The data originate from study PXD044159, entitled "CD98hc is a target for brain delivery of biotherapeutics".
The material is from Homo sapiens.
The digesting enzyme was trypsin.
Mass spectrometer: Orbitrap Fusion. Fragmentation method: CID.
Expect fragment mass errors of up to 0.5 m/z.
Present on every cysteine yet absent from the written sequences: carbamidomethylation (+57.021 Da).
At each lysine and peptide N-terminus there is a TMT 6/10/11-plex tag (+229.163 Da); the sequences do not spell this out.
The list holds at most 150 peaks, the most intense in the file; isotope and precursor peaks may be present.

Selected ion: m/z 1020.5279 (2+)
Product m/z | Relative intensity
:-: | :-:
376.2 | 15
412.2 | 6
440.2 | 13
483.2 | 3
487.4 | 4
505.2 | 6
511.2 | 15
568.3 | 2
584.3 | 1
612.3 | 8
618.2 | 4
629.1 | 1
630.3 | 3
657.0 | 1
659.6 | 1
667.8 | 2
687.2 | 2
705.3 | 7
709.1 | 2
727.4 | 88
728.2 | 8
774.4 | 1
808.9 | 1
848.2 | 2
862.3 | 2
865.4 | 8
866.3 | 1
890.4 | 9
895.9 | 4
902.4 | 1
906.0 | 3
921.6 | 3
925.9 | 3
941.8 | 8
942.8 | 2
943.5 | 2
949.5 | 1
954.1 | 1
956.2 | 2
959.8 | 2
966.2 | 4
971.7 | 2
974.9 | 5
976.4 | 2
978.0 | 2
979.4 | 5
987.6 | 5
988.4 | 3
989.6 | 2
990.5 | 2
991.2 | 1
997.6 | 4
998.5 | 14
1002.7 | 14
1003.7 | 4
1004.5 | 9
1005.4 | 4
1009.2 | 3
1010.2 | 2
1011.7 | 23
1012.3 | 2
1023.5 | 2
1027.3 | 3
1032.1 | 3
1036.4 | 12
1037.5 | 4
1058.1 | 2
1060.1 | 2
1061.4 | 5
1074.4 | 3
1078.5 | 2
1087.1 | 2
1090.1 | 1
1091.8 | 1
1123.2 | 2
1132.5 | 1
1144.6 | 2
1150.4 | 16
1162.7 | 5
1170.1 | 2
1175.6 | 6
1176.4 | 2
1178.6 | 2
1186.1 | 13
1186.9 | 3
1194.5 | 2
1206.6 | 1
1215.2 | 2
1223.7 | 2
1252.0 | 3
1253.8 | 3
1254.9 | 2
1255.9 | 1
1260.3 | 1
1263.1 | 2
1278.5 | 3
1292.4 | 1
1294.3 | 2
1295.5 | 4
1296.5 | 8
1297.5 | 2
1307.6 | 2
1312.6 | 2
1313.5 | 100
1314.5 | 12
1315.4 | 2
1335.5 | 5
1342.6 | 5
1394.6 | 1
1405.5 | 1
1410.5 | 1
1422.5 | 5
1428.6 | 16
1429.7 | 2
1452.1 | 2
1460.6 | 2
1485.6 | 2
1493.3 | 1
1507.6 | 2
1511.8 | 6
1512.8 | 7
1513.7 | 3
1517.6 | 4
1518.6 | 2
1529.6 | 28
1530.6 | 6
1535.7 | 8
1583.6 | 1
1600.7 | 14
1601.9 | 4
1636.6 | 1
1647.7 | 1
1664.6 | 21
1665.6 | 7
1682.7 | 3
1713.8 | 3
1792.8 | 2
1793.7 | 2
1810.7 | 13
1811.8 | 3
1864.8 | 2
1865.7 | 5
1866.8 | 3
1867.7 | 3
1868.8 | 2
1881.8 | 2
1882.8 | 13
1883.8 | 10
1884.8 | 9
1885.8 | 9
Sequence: PLATDYNGNCSLEK 99%
Molecular formula: C82[13C]8H144N20[15N]2O29S; Intensity explained: 61%; Cleavages seen: 13 of 13; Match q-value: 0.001; Source protein: NADH dehydrogenase [ubiquinone] 1 alpha subcomplex subunit 10, mitochondrial (NDUFA10, O95299); Neutral mass: 2039.041 Da; Order not shown by the fragments: none
Labelled peaks:
* 376.2 = y1
* 412.2 = a2
* 440.2 = b2
* 483.2 = a3
* 505.2 = y2
* 511.2 = b3
* 612.3 = b4
* 618.2 = y3
* 705.3 = y4
* 727.4 = b5
* 728.2 = b5 M+1
* 865.4 = y5
* 866.3 = y5 M+1
* 890.4 = b6
* 979.4 = y6
* 1004.5 = b7
* 1005.4 = b7 M+1
* 1011.7 = precursor-H2O^2+
* 1036.4 = y7
* 1037.5 = y7 M+1
* 1061.4 = b8
* 1150.4 = y8
* 1175.6 = b9
* 1176.4 = b9 M+1
* 1295.5 = y9-H2O
* 1296.5 = y9-NH3
* 1297.5 = y9-NH3 M+1
* 1313.5 = y9
* 1314.5 = y9 M+1
* 1335.5 = b10
* 1422.5 = b11
* 1428.6 = y10
* 1429.7 = y10 M+1
* 1517.6 = b12-H2O
* 1529.6 = y11
* 1530.6 = y11 M+1
* 1535.7 = b12
* 1600.7 = y12
* 1664.6 = b13
* 1665.6 = b13 M+1
* 1713.8 = y13